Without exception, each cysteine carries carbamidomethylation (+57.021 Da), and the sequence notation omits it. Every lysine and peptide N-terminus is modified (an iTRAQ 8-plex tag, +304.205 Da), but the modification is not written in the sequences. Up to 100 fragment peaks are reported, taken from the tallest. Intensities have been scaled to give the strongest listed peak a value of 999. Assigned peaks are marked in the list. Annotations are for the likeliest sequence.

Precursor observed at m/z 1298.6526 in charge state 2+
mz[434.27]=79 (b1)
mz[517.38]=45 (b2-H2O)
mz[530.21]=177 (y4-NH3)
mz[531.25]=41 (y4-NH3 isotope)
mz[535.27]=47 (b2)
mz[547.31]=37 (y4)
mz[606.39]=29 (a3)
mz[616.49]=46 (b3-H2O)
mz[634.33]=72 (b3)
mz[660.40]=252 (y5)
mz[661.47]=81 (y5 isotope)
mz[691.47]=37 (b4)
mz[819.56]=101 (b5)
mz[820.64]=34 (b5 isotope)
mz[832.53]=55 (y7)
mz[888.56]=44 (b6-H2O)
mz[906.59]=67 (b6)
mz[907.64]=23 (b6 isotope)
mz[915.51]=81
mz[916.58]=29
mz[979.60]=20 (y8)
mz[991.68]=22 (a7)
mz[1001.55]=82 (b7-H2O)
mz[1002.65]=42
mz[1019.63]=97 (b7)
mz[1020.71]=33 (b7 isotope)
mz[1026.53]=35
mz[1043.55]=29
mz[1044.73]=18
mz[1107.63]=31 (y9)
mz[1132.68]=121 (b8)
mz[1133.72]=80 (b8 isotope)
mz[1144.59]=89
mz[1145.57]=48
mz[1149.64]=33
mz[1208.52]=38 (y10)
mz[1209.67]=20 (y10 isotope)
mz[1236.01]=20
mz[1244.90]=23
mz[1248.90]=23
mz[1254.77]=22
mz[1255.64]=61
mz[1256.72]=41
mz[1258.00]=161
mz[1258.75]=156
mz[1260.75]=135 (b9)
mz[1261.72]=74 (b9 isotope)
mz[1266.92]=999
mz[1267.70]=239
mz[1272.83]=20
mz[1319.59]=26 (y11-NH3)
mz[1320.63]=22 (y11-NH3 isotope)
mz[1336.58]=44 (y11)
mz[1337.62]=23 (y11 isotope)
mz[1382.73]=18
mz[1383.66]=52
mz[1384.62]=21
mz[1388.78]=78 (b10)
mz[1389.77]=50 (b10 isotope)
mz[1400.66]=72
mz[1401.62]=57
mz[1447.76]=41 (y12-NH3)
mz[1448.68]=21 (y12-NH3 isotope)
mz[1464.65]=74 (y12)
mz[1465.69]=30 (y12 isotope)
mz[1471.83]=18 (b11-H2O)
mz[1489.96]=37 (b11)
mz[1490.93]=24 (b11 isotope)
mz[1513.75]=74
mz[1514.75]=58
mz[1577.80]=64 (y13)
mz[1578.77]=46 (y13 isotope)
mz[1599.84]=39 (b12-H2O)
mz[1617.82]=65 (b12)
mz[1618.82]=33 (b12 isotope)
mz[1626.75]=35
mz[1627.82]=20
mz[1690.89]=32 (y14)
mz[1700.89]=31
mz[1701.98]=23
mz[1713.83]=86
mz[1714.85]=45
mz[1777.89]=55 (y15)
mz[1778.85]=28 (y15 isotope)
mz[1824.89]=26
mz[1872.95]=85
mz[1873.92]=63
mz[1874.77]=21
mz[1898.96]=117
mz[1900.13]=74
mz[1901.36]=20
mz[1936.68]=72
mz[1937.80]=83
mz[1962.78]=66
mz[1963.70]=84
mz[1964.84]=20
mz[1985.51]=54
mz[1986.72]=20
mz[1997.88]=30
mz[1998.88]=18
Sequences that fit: {"ETVGQSLLQQTQM[+15.9949]GDIW[+31.9898]PGR": 0.85}
Modifications: oxidation on M13 and dioxidation on W17 | Precursor error: +0.0 ppm | Intensity explained: 44% | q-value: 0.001 | From protein: Synaptotagmin-like protein 4 (Sytl4, Q8VHQ7) | Order not fixed by the main ion series: G14-D15, W17-R20

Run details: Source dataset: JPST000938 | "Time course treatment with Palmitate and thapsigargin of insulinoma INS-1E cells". Organism: Rattus rattus. Sample details: material: INS-1E insulinoma cells; strain: INS-1E. Proteins were proteolysed with trypsin. Recorded with CID fragmentation (instrument: LTQ Orbitrap Velos). Fragment masses are of low resolution, good to about 0.5 m/z.